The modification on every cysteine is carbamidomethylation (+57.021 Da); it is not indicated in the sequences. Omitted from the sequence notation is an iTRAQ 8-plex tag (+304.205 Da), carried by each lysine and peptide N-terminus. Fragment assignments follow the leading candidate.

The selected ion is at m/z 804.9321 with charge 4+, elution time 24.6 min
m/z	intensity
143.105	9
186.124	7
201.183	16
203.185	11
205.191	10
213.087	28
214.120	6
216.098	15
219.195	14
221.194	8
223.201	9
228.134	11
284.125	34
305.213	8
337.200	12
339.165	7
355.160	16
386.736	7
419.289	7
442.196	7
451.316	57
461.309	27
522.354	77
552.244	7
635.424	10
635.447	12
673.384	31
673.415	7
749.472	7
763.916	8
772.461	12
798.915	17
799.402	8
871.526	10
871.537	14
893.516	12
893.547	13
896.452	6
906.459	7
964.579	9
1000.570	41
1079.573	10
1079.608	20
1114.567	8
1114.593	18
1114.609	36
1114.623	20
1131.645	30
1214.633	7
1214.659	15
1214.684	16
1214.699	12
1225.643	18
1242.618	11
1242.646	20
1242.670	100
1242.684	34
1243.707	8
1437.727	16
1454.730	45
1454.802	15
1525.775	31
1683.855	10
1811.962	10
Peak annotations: 451.316 is y1 +K | 522.354 is y2 +A | 635.447 is y3 +L | 749.472 is y4 +N | 893.547 is y6 +SG | 964.579 is y7 +A | 1079.608 is y8 +D | 461.309 is b1 +R | 673.384 is b3 +PD | 337.200 is b3^2 | 772.461 is b4 +V | 386.736 is b4^2 | 871.526 is b5 +V | 1000.570 is b6 +E | 1114.609 is b7 +N | 1242.670 is b8 +Q | 1454.730 is b10 +PD | 1525.775 is b11 +A | 798.915 is b12^2 +A | 1683.855 is b13 +S | 906.459 is b14^2 +Q | 1214.633 is y21-NH3^2 | 1225.643 is b8-NH3 | 1437.727 is b10-NH3 | 186.124 is internal NV-CO | 213.087 is internal PD | 214.120 is internal NV | 216.098 is internal SQ | 228.134 is internal LN | 284.125 is internal PDA | 355.160 is internal PDAA | 305.213 is tag ion
Best candidate: RPDVVENQPDAASQLNVDASGNLAK (prob. 99%)
Modified residues: only the fixed ones
Formula: C122[13C]14H226N40[15N]2O47
Theoretical neutral mass: 3215.6996 Da
Precursor error: -0.1 ppm
Bonds covered: 19 of 24
From protein: Hyaluronan mediated motility receptor (HMMR, A0ABI7WVI6)
Protein positions: 819-843
Order taken from the database: P2-D3, P9-D10, L15-V17, S20-G21

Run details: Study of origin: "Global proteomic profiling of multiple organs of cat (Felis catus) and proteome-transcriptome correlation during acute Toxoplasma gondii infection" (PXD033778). Source organism: Felis catus. Experimental condition: time: 7 days post-infection. Proteolytic enzyme: trypsin. Instrument: TripleTOF 5600.